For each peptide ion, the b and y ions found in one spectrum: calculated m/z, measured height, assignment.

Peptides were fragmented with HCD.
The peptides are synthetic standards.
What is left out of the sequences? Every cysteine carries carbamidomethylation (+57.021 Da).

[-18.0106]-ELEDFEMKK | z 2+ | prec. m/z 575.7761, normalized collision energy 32
147.113[100.00] [y1]
225.123[16.00] [b2]
275.208[12.00] [y2]
341.683[4.00] [y5++]
354.166[8.00] [b3]
399.197[6.00] [y6++]
406.248[12.00] [y3]
463.718[10.00] [y7++]
469.193[17.00] [b4]
535.291[13.00] [y4]
616.261[7.00] [b5]
682.359[22.00] [y5]
797.386[25.00] [y6]
926.429[8.00] [y7]

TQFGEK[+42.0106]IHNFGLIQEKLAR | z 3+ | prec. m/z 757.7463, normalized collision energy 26
175.119[3.00] [y1]
230.114[32.01] [b2]
246.156[3.00] [y2]
359.240[1.00] [y3]
377.182[4.00] [b3]
429.264[2.00] [y7++]
487.335[2.00] [y4]
616.378[3.00] [y5]
644.872[2.00] [y11++]
707.859[2.00] [b12++]
713.402[10.00] [y12++]
744.436[6.00] [y6]
769.944[6.00] [y13++]
854.996[8.00] [y14++]
857.520[3.00] [y7]
919.518[4.00] [y15++]
948.029[37.99] [y16++]
1013.541[2.00] [b17++]
1021.563[100.00] [y17++]
1027.626[3.00] [y9]
1288.737[3.00] [y11]
1425.796[3.00] [y12]

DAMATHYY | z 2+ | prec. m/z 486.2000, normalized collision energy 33
182.081[25.00] [y1]
187.071[87.99] [b2]
318.112[18.01] [b3]
345.145[25.00] [y2]
389.149[3.00] [b4]
393.168[6.00] [y6++]
482.203[75.98] [y3]
583.251[45.00] [y4]
627.255[3.00] [b6]
654.288[100.00] [y5]
785.329[48.00] [y6]
856.366[2.00] [y7]

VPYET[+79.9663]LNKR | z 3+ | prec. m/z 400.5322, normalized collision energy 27
175.119[18.01] [y1]
197.128[10.00] [b2]
265.674[3.00] [y4++]
303.214[11.00] [y2]
360.192[4.00] [b3]
417.257[24.00] [y3]
420.702[5.00] [y6++]
530.341[20.00] [y4]
550.760[100.00] [y8++]
711.355[3.00] [y5]
840.398[8.00] [y6]
1003.461[7.00] [y7]

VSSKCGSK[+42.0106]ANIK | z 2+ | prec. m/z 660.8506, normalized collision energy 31
147.113[27.00] [y1]
187.108[9.00] [b2]
260.197[10.00] [y2]
374.240[9.00] [y3]
445.277[8.00] [y4]
524.284[42.99] [y9++]
562.265[10.00] [b5]
567.800[52.00] [y10++]
587.798[8.00] [b11++]
611.316[66.02] [y11++]
702.414[8.00] [y6]
759.436[42.99] [y7]
919.467[100.00] [y8]
1047.562[7.00] [y9]
1061.504[7.00] [b10]
1134.594[9.00] [y10]

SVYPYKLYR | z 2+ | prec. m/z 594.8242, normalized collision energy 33
175.119[10.00] [y1]
187.108[25.00] [b2]
338.182[3.00] [y2]
350.171[3.00] [b3]
371.716[4.00] [y5++]
420.242[50.98] [y6++]
451.266[8.00] [y3]
501.774[35.01] [y7++]
579.361[18.01] [y4]
742.425[22.00] [y5]
839.477[100.00] [y6]
1002.541[33.01] [y7]

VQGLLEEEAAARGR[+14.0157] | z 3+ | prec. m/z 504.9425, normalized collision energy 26
228.134[11.00] [b2]
285.156[3.00] [b3]
437.230[3.00] [y8++]
501.752[7.00] [y9++]
558.294[13.00] [y10++]
614.836[5.00] [y11++]
643.347[100.00] [y12++]
707.376[12.00] [y13++]

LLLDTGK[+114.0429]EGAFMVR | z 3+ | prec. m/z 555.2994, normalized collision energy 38
175.119[26.00] [y1]
227.175[40.99] [b2]
274.187[14.00] [y2]
405.228[18.99] [y3]
526.271[11.00] [y8++]
552.296[32.01] [y4]
554.782[5.00] [y9++]
605.306[6.00] [y10++]
623.333[12.00] [y5]
662.819[6.00] [y11++]
680.355[96.00] [y6]
809.397[100.00] [y7]
1051.535[11.00] [y8]
1108.557[22.00] [y9]
1209.604[8.00] [y10]
1324.631[6.00] [y11]

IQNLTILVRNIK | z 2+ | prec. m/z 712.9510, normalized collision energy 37
147.113[13.00] [y1]
242.150[77.98] [b2]
260.197[4.00] [y2]
356.193[58.98] [b3]
374.240[7.00] [y3]
428.292[1.00] [y7++]
469.277[5.00] [b4]
478.816[2.00] [y8++]
530.341[18.99] [y4]
570.325[1.00] [b5]
629.409[23.00] [y5]
656.409[3.00] [y11++]
742.493[50.00] [y6]
855.577[54.00] [y7]
956.625[100.00] [y8]
1069.709[35.01] [y9]
1165.705[10.00] [b10]
1183.752[83.98] [y10]
1311.811[4.00] [y11]

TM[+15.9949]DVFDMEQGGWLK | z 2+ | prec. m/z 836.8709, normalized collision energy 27
147.113[11.00] [y1]
249.090[33.01] [b2]
260.197[10.00] [y2]
364.117[50.98] [b3]
446.276[4.00] [y3]
463.186[37.99] [b4]
503.298[2.00] [y4]
560.319[16.00] [y5]
610.254[3.00] [b5]
688.378[14.00] [y6]
725.281[4.00] [b6]
817.420[18.99] [y7]
948.461[23.00] [y8]
1063.488[46.00] [y9]
1210.556[100.00] [y10]
1309.625[17.00] [y11]
1424.651[60.99] [y12]

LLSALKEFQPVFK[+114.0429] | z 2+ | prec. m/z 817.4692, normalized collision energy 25
227.175[10.00] [b2]
261.156[62.99] [y1]
314.207[2.00] [b3]
385.245[7.00] [b4]
408.224[100.00] [y2]
498.329[9.00] [b5]
507.293[4.00] [y3]
564.327[4.00] [b10++]
604.345[100.00] [y4]
613.861[5.00] [b11++]
626.424[5.00] [b6]
660.869[4.00] [y10++]
704.385[25.00] [y11++]
732.404[9.00] [y5]
755.466[8.00] [b7]
902.535[14.00] [b8]
1008.515[8.00] [y7]
1030.593[87.99] [b9]
1127.646[4.00] [b10]
1136.610[14.00] [y8]
1226.714[56.98] [b11]
1249.694[7.00] [y9]
1320.731[3.00] [y10]
1373.783[42.99] [b12]
1407.763[10.00] [y11]